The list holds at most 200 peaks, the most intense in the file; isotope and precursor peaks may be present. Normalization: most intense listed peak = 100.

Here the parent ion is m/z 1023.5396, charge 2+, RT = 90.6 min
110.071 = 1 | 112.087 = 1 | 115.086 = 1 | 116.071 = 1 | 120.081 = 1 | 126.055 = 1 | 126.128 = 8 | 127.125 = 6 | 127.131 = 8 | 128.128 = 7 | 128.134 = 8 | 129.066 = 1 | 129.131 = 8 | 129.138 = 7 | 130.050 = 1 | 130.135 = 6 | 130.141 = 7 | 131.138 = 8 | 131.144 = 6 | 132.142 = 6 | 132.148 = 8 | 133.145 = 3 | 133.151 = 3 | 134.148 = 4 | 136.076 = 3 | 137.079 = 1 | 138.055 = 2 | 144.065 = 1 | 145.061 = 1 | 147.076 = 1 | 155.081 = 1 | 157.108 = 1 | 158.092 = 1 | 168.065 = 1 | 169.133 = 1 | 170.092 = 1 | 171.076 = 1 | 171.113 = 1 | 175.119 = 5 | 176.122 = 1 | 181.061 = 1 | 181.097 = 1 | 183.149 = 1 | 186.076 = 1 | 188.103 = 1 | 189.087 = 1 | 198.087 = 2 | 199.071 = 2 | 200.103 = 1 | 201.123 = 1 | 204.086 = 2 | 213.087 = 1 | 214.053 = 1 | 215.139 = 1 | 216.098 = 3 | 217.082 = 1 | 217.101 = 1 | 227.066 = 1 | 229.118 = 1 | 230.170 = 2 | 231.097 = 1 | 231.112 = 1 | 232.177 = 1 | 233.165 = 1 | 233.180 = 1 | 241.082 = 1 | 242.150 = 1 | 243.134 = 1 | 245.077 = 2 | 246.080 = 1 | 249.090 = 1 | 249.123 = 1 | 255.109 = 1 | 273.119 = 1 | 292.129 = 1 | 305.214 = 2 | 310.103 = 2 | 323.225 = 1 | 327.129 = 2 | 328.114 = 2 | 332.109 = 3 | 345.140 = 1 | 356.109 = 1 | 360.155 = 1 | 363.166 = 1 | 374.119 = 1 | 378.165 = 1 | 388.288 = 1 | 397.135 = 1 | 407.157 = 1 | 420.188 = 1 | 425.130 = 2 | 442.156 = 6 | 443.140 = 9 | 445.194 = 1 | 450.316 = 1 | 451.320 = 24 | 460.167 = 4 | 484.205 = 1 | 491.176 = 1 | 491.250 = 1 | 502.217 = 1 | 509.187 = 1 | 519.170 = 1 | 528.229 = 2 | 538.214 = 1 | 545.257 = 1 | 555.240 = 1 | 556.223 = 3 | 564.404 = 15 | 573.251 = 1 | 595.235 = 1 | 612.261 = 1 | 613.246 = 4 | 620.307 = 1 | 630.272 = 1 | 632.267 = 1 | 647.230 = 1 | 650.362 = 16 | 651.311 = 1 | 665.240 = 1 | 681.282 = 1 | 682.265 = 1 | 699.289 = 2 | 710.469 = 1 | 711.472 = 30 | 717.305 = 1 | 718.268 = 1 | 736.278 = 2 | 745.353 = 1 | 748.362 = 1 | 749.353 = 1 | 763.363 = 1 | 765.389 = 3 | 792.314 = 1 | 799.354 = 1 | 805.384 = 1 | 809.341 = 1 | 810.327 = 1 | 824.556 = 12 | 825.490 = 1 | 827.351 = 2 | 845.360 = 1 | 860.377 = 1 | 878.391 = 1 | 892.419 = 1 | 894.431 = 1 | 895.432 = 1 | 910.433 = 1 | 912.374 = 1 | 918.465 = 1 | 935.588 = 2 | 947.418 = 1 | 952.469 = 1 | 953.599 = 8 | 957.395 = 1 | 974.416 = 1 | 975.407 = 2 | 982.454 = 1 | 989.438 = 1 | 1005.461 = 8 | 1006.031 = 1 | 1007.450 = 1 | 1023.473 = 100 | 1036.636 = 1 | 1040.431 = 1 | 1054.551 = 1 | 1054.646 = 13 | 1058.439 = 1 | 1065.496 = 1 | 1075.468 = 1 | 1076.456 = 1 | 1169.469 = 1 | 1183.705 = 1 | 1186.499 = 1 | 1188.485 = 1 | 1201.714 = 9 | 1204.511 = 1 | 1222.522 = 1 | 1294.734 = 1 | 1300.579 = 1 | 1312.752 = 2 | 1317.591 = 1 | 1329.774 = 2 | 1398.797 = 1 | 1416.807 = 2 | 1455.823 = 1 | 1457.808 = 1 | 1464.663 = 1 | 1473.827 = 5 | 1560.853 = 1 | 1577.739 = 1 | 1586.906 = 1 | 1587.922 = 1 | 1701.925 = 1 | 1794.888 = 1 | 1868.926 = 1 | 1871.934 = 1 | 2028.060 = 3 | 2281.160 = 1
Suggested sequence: QSEDLGSQFTEIFIK(+304.21)
Estimated confidence: almost certain, 99%
Precursor mass error: +0.2 ppm | Share of listed intensity explained: 60% | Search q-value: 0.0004 | Source protein: General vesicular transport factor p115 (Uso1, P41542) | Location: 105-119
Annotation:
  120.08 imm. F
  126.13 reporter
  127.13 reporter
  127.13 reporter
  128.13 reporter
  128.13 reporter
  129.13 reporter
  129.14 reporter
  130.14 reporter
  130.14 reporter
  131.14 reporter
  131.14 reporter
  132.14 reporter
  132.15 reporter
  133.15 reporter
  133.15 reporter
  134.15 reporter
  145.06 int GS
  171.11 int LG
  188.10 a2+
  189.09 int SE-CO
  198.09 b2-H2O+
  199.07 b2-NH3+
  201.12 int DL-CO
  213.09 int TE-H2O
  215.14 int EI-CO
  216.10 b2+
  217.08 int SE
  217.10 b2+ iso1
  227.07 int ED-H2O
  229.12 int DL
  231.10 int TE
  231.11 int FT-H2O
  243.13 int EI
  245.08 int ED
  246.08 int ED iso1
  249.12 int FT
  255.11 int GSQ-H2O
  273.12 int GSQ
  305.21 whole tag
  327.13 b3-H2O+
  328.11 b3-NH3+
  332.11 int SED
  345.14 b3+
  360.16 int FTE-H2O
  363.17 int SQF
  378.17 int FTE
  420.19 int GSQF
  442.16 b4-H2O+
  443.14 b4-NH3+
  445.19 int SEDL
  451.32 y1+
  460.17 b4+
  491.25 int FTEI
  545.26 a5+
  555.24 b5-H2O+
  556.22 b5-NH3+
  564.40 y2+
  573.25 b5+
  612.26 b6-H2O+
  613.25 b6-NH3+
  630.27 b6+
  699.29 b7-H2O+
  711.47 y3+
  717.31 b7+
  824.56 y4+
  827.35 b8-H2O+
  845.36 b8+
  935.59 y5-H2O+
  953.60 y5+
  974.42 b9-H2O+
  975.41 b9-NH3+
  1036.64 y6-H2O+
  1054.65 y6+
  1075.47 b10-H2O+
  1076.46 b10-NH3+
  1183.71 y7-H2O+
  1201.71 y7+
  1204.51 b11-H2O+
  1222.52 b11+
  1312.75 y8-NH3+
  1317.59 b12-H2O+
  1329.77 y8+
  1398.80 y9-H2O+
  1416.81 y9+
  1455.82 y10-H2O+
  1464.66 b13-H2O+
  1473.83 y10+
  1577.74 b14-H2O+
  1586.91 y11+
  1701.93 y12+

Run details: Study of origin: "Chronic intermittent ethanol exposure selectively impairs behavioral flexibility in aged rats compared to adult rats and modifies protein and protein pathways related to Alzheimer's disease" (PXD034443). Sample: Rattus norvegicus. Sample conditions: material: hippocampus; time: young adult (8 weeks old at start); tmt mix: ethanol gavage and water gavage rats; fraction: 21. Digestion of the proteins employed trypsin. Which instrument? Q Exactive HF.